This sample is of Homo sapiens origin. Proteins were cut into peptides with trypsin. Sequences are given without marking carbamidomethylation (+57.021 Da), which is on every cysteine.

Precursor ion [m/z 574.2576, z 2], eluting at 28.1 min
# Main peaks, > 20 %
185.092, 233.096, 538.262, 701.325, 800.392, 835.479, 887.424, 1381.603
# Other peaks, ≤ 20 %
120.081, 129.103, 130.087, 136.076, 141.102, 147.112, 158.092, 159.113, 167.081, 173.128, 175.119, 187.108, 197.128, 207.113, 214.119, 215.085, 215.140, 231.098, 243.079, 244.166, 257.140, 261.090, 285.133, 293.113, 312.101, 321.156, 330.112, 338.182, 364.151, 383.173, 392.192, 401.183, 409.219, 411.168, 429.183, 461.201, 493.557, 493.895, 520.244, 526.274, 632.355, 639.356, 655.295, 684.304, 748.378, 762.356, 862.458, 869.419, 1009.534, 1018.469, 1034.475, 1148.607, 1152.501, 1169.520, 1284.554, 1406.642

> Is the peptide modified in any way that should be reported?
None.

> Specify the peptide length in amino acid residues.
Length: 9 residues.

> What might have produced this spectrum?
EMSVYEAYR
Assignment confidence: very high

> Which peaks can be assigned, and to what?
imm Y at 136.08 | y1-NH3 at 158.09 | internal SV-CO at 159.11 | y1 at 175.12 | internal SV at 187.11 | a2 at 233.10 | b2-H2O at 243.08 | b2 at 261.09 | internal YE at 293.11 | y2-NH3 at 321.16 | b3-H2O at 330.11 | y2 at 338.18 | internal YEA at 364.15 | y3-NH3 at 392.19 | y3 at 409.22 | b4-H2O at 429.18 | y4 at 538.26 | y5-NH3 at 684.30 | y5 at 701.33 | y6 at 800.39 | y7-H2O at 869.42 | y7 at 887.42 | y8 at 1018.47

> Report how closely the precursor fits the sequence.
m/z (calc) = 574.2581; error = -0.8 ppm.

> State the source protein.
Plectin (PLEC, Q15149), residues 4288 to 4296.

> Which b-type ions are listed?
b2.